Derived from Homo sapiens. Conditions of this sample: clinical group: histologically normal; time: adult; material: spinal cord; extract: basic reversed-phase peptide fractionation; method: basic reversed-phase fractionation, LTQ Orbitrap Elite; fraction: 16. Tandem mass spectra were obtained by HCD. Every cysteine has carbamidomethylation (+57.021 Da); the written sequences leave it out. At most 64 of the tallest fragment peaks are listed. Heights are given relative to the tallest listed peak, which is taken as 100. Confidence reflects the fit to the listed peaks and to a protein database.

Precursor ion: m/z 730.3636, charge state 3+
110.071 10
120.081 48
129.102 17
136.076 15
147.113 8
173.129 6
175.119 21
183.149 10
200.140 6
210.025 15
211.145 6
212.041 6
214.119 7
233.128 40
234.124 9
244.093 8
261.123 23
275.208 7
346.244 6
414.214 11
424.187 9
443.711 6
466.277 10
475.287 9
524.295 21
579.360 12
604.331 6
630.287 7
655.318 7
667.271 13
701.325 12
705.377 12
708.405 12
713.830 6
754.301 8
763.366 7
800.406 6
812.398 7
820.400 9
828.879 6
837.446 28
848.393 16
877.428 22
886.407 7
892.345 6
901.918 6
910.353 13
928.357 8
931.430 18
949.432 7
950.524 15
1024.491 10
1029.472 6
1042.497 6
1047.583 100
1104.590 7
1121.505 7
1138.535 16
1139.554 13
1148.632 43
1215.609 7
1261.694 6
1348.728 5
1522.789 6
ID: PYYGGESSSITPLEELYKR (firm, 99%)
Modified residues: none; Chemical formula: C99H149N23O33; Calculated mass: 2188.0688 Da; Intensity explained: 50%; Cleavages seen: 14 of 18; Source protein: Rab GDP dissociation inhibitor alpha (GDI1, P31150); Position in protein: 37-55; Taxon: Homo sapiens
Fragment annotation: Imm-Y (136.08) | y1 (175.12) | PL-CO internal (183.15) | PL internal (211.15) | a2 (233.13) | GGE internal (244.09) | b2 (261.12) | b3 (424.19) | y3 (466.28) | y8++ (524.30) | y4 (579.36) | b6 (667.27) | y5 (708.41) | b7 (754.30) | y6 (837.45) | b9-H2O (910.35) | b9 (928.36) | y7 (950.52) | y8 (1047.58) | y9 (1148.63) | y11 (1348.73)